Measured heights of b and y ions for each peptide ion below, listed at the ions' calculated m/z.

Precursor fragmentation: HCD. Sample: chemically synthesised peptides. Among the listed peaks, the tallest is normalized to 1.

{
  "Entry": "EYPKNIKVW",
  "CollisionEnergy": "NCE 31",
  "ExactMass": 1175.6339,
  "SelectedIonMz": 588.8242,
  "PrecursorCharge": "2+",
  "peak_list": {"205.097": [0.35, "y1"],"293.113": [0.17, "b2"],"304.166": [0.28, "y2"],"432.261": [0.06, "y3"],"442.771": [1.00, "y7++"],"486.779": [0.17, "b8++"],"524.303": [0.12, "y8++"],"659.388": [0.09, "y5"],"745.388": [0.09, "b6"],"873.483": [0.05, "b7"],"884.535": [0.32, "y7"],"972.551": [0.08, "b8"]}
}

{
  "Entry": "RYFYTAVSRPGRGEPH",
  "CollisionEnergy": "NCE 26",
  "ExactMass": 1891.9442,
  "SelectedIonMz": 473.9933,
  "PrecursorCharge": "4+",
  "peak_list": {"156.077": [0.50, "y1"],"253.130": [0.38, "y2"],"467.240": [0.25, "b3"],"546.289": [0.25, "y10++"],"547.615": [1.00, "b14+++"],"579.966": [0.38, "b15+++"],"581.807": [0.38, "y11++"],"630.303": [0.12, "b4"],"632.331": [0.25, "y12++"]}
}

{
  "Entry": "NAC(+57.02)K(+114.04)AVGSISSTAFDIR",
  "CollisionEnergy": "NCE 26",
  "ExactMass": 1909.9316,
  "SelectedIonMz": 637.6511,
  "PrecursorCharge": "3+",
  "peak_list": {"175.119": [0.04, "y1"],"186.087": [0.09, "b2"],"288.203": [0.28, "y2"],"346.118": [0.05, "b3"],"361.695": [0.03, "y6++"],"379.684": [0.02, "b6++"],"403.230": [0.06, "y3"],"451.711": [0.06, "b8++"],"505.269": [0.03, "y9++"],"508.253": [0.03, "b9++"],"550.298": [0.30, "y4"],"551.769": [0.07, "b10++"],"588.256": [0.03, "b4"],"595.285": [0.02, "b11++"],"621.336": [0.33, "y5"],"626.830": [0.02, "y12++"],"659.293": [0.07, "b5"],"662.349": [0.03, "y13++"],"722.383": [0.32, "y6"],"758.361": [0.13, "b6"],"783.418": [0.04, "y14++"],"809.415": [0.47, "y7"],"815.383": [0.06, "b7"],"863.433": [0.11, "y15++"],"896.447": [1.00, "y8"],"898.952": [0.02, "y16++"],"902.415": [0.24, "b8"],"1009.531": [0.05, "y9"],"1015.499": [0.06, "b9"],"1102.531": [0.02, "b10"],"1153.585": [0.09, "y11"]}
}

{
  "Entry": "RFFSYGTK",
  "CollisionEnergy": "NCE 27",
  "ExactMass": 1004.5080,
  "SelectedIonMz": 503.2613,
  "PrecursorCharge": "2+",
  "peak_list": {"147.113": [1.00, "y1"],"248.160": [0.46, "y2"],"304.177": [0.04, "b2"],"305.182": [0.39, "y3"],"351.174": [0.02, "b5++"],"379.685": [0.06, "b6++"],"430.208": [0.07, "b7++"],"451.245": [0.13, "b3"],"468.245": [0.15, "y4"],"538.277": [0.36, "b4"],"555.277": [0.10, "y5"],"701.341": [0.42, "b5"],"702.346": [0.23, "y6"],"758.362": [0.87, "b6"],"849.414": [0.12, "y7"],"859.410": [0.84, "b7"]}
}

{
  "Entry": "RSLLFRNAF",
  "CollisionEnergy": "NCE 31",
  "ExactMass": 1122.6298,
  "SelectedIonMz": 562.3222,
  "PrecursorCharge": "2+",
  "peak_list": {"166.086": [1.00, "y1"],"237.123": [0.10, "y2"],"244.140": [0.05, "b2"],"357.224": [0.10, "b3"],"387.243": [0.40, "b6++"],"444.264": [0.40, "b7++"],"470.309": [0.40, "b4"],"507.267": [0.06, "y4"],"617.377": [0.33, "b5"],"654.336": [0.14, "y5"],"767.420": [0.22, "y6"],"880.504": [0.19, "y7"],"967.536": [0.46, "y8"]}
}

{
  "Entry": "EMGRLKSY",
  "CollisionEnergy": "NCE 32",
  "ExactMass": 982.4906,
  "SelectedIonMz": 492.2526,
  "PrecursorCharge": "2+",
  "peak_list": {"182.081": [0.85, "y1"],"261.090": [0.04, "b2"],"269.113": [0.89, "y2"],"358.200": [0.05, "b6++"],"362.211": [0.04, "y6++"],"397.208": [0.10, "y3"],"401.716": [0.53, "b7++"],"427.731": [0.25, "y7++"],"510.292": [0.04, "y4"],"587.297": [0.11, "b5"],"666.393": [0.02, "y5"],"715.392": [0.86, "b6"],"723.415": [1.00, "y6"],"802.424": [0.26, "b7"],"854.455": [0.24, "y7"]}
}

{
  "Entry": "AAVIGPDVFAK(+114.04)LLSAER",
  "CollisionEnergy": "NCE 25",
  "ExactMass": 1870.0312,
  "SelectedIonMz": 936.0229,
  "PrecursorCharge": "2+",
  "peak_list": {"143.081": [0.01, "b2"],"175.119": [0.05, "y1"],"242.150": [0.46, "b3"],"304.162": [0.04, "y2"],"355.234": [0.15, "b4"],"375.199": [0.09, "y3"],"412.255": [0.19, "b5"],"462.231": [0.24, "y4"],"574.825": [0.02, "y9++"],"575.315": [0.13, "y5"],"624.335": [0.03, "b7"],"688.399": [0.15, "y6"],"723.404": [0.11, "b8"],"730.399": [0.46, "y12++"],"758.910": [1.00, "y13++"],"815.452": [0.95, "y14++"],"864.986": [0.30, "y15++"],"870.472": [0.05, "b9"],"900.504": [0.04, "y16++"],"930.537": [0.13, "y7"],"941.509": [0.04, "b10"],"1001.574": [0.19, "y8"],"1148.642": [0.36, "y9"],"1183.647": [0.05, "b11"],"1247.711": [0.07, "y10"],"1296.731": [0.05, "b12"],"1362.738": [0.02, "y11"],"1409.815": [0.08, "b13"],"1459.790": [0.44, "y12"],"1496.847": [0.02, "b14"],"1516.812": [0.56, "y13"],"1567.884": [0.02, "b15"],"1629.896": [0.07, "y14"],"1696.927": [0.02, "b16"]}
}